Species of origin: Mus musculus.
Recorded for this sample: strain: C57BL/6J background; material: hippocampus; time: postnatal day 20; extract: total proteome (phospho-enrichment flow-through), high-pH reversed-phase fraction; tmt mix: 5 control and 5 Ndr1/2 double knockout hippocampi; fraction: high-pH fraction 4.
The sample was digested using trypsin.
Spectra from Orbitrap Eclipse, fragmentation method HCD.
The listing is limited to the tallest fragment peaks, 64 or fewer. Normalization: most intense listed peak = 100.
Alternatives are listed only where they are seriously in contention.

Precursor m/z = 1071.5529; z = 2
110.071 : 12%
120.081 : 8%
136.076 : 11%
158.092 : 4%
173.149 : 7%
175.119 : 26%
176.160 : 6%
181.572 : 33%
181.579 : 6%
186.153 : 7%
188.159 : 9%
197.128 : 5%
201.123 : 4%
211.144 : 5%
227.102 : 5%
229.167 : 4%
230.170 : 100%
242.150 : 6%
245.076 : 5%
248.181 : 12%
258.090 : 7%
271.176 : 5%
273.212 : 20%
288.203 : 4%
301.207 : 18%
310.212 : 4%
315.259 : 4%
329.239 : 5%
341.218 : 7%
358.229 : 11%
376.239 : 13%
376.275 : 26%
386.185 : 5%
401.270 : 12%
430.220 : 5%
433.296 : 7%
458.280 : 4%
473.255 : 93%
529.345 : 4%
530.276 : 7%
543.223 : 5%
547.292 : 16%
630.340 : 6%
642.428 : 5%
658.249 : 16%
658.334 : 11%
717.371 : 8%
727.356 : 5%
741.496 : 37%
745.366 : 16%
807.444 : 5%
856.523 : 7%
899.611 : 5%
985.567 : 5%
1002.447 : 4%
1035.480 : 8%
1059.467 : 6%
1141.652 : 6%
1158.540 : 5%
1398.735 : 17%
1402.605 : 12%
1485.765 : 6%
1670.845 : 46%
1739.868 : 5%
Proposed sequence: (+229.16)-AGNGQSPC(+57.02)GVEDVLQLLR (probable, 90%)
Elemental formula: C87[13C]4H153N26[15N]O30S; Monoisotopic mass: 2141.1102 Da; Intensity explained: 44%; Bonds covered: 13 of 17; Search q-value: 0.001; From protein: E3 ubiquitin-protein ligase HECTD1 (Hectd1, Q69ZR2); Protein positions: 1993-2010; Taxon: Mus musculus; Measured neutral mass: 2141.091 Da; Order taken from the database: G4-Q5, P7-C8, G9-V10, Q15-L16
Identified fragments: 158.09 is y1-NH3, 175.12 is y1, 230.17 is whole tag, 271.18 is y2-NH3, 273.21 is a1, 288.20 is y2, 301.21 is b1, 341.22 is int. VLQ, 358.23 is b2, 529.35 is y4, 543.22 is int. PC(+57.02)GVE, 642.43 is y5, 658.25 is int. PC(+57.02)GVED, 727.36 is b6-NH3, 741.50 is y6, 856.52 is y7, 985.57 is y8, 1141.65 is y10, 1398.74 is y12, 1485.77 is y13, 1670.85 is y15